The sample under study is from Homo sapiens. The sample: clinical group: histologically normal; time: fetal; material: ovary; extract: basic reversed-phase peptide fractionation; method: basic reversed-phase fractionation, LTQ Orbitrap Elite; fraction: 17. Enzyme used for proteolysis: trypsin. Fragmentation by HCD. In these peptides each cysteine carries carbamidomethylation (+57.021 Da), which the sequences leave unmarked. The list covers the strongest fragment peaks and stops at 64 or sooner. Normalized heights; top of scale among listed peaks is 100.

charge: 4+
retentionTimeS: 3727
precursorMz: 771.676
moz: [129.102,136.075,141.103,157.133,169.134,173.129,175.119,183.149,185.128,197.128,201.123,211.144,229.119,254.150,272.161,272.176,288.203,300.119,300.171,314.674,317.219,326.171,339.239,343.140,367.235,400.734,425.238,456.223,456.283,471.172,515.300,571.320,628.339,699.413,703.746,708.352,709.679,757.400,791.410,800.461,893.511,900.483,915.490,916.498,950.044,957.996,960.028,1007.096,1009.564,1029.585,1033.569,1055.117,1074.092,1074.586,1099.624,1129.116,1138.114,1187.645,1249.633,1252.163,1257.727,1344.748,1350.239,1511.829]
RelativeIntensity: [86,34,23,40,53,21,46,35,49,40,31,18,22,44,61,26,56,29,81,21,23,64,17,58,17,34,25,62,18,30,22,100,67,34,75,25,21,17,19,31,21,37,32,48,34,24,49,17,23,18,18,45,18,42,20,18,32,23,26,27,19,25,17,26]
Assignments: {"1033.569": "y9", "1249.633": "y11", "916.498": "y16++", "960.028": "y17++", "1009.564": "y18++", "1074.092": "y19++", "1138.114": "y20++", "1187.645": "y21++", "1252.163": "y22++", "1350.239": "y24++", "900.483": "y24+++", "185.128": "b2", "272.161": "b3", "129.102": "y1-H2O", "1129.116": "y20-H2O++", "254.150": "b3-H2O", "367.235": "b4-H2O", "157.133": "a2", "326.171": "internal PVE", "425.238": "internal PVEV", "1074.586": "y19++ iso1"}
Ranked matches:
* IASLPVEVQEVSLLDKITDKESGERLSK (fairly high)
Monoisotopic mass: 3082.6762 Da; Matched intensity: 34%; Backbone bonds with an ion: 12 of 27; Protein match: Regulation of nuclear pre-mRNA domain-containing protein 1A (RPRD1A, Q96P16); Location: 187-214; Protein's organism: Homo sapiens